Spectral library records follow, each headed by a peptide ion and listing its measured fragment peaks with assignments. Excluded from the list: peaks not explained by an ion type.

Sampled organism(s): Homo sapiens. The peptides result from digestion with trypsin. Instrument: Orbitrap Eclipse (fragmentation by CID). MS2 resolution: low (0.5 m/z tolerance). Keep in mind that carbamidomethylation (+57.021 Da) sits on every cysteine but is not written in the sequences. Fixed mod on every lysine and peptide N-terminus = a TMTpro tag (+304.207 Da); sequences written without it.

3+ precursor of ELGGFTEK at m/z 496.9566
m/z 290.66 intensité 51 "y2^2"
m/z 331.49 intensité 223 "b4^2"
m/z 341.20 intensité 310 "y3^2"
m/z 404.76 intensité 141 "b5^2"
m/z 414.89 intensité 388 "y4^2"
m/z 446.25 intensité 202 "b6-H2O^2"
m/z 451.32 intensité 999 "y1"
m/z 452.30 intensité 129 "y1 iso1"
m/z 455.29 intensité 547 "b6^2"
m/z 490.92 intensité 912 "prec-H2O^3"
m/z 510.86 intensité 727 "b7-H2O^2"
m/z 519.70 intensité 438 "b7^2"
m/z 547.32 intensité 236 "b2"
m/z 548.27 intensité 62 "b2 iso1"
m/z 580.39 intensité 299 "y2"
m/z 581.40 intensité 57 "y2 iso1"
m/z 661.38 intensité 231 "b4"
m/z 662.38 intensité 63 "b4 iso1"
m/z 681.47 intensité 92 "y3"
m/z 808.46 intensité 230 "b5"
m/z 809.48 intensité 63 "b5 iso1"
m/z 909.50 intensité 54 "b6"
Reliability: 99%